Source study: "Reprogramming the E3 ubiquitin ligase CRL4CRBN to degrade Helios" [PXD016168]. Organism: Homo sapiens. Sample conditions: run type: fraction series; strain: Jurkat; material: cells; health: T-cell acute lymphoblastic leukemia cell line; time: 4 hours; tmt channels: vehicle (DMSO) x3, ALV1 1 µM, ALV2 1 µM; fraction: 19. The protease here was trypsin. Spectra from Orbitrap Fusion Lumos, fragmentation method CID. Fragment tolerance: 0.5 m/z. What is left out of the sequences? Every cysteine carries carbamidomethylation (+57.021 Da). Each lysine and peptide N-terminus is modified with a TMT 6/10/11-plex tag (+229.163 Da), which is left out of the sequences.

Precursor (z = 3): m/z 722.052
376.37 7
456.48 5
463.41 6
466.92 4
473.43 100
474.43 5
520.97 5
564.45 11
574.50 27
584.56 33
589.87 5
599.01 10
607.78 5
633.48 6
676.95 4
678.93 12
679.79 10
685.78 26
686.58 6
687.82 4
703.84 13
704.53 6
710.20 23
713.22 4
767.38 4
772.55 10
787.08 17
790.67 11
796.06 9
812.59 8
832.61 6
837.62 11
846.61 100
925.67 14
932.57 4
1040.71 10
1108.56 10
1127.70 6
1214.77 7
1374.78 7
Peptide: ILQPMLDSSCSETPK
Chance of being right: 0.99
Runners-up: n/a
Modified residues: only the fixed ones; Matched intensity: 77%; Cleavages seen: 11 of 14; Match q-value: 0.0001; Protein's organism: Homo sapiens; Measured neutral mass: 2163.134 Da
Fragment matches: [(846.61, "b13^2"), (473.43, "y2"), (584.56, "b3"), (574.50, "y3"), (787.08, "b12-H2O^2"), (925.67, "b6"), (678.93, "b10-H2O^2"), (564.45, "b8^2"), (790.67, "y5"), (837.62, "b13-H2O^2"), (599.01, "b9-H2O^2"), (772.55, "y5-H2O"), (1040.71, "b7"), (796.06, "b12^2"), (812.59, "b5"), (376.37, "y1"), (1214.77, "b9"), (1374.78, "b10"), (463.41, "b6^2"), (1127.70, "b8"), (474.43, "y2 iso1"), (456.48, "b2"), (520.97, "b7^2"), (676.95, "y10^2"), (932.57, "y6-H2O")]